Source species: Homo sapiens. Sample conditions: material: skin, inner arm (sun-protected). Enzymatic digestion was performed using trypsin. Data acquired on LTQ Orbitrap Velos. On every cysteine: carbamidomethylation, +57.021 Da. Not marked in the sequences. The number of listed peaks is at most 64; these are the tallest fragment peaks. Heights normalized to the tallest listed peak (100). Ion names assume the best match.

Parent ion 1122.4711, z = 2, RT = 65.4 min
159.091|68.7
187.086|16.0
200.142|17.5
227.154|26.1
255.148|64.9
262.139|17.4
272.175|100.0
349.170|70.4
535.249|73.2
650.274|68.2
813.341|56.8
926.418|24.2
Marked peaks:
262.139  y(2)
349.170  y(3)
535.249  y(4)
650.274  y(5)
813.341  y(6)
926.418  y(7)
272.175  a(2)
159.091  imm(W)
Peptide candidates:
  WINDCEEEELLYDWSDK: 0.90
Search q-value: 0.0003 | From protein: Desmoplakin (DSP, P15924) | Taxon: Homo sapiens | Cleavage: one end was not made by the enzyme